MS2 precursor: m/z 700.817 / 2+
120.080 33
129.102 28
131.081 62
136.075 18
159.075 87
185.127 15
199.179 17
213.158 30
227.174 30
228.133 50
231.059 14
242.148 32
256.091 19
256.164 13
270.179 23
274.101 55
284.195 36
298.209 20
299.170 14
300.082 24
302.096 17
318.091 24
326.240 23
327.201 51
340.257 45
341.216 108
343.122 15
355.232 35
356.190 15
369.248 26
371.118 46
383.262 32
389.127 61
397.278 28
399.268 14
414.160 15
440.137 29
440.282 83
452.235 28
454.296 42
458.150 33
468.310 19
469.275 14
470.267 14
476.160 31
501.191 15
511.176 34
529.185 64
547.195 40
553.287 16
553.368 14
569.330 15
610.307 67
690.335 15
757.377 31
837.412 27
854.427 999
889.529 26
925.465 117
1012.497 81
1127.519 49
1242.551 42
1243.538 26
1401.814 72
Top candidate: SADDSAPFGTMRF-[Amidated] (almost certain, 99%)
Elemental formula: C60H89N17O20S
Backbone bonds with an ion: 9 of 12
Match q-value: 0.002
Taxon: Caenorhabditis elegans
Fragment matches:
452.235 → y3+ +MRF-[Amidated]
553.287 → y4+ +T
610.307 → y5+ +G
757.377 → y6+ +F
854.427 → y7+ +P
925.465 → y8+ +A
1012.497 → y9+ +S
1127.519 → y10+ +D
1242.551 → y11+ +D
159.075 → b2+ +SA
274.101 → b3+ +D
389.127 → b4+ +D
476.160 → b5+ +S
547.195 → b6+ +A
256.091 → b3-H2O+
371.118 → b4-H2O+
458.150 → b5-H2O+
529.185 → b6-H2O+
131.081 → a2+
231.059 → internal-DD
300.082 → internal-DDS-H2O
302.096 → internal-ADD
318.091 → internal-DDS
690.335 → internal-PFGTMR
120.080 → imm F

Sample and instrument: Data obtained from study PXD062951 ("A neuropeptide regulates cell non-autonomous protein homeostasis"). The origin of the sample is Caenorhabditis elegans. The sample: material: whole worms (adult hermaphrodites); time: day 2 of adulthood; medium: liquid culture with E. coli OP50; extract: methanol/water/acetic acid peptide extract, delipidated, size-excluded, C18 desalted. Enzyme field: none; sample not digested. Spectra from Q Exactive.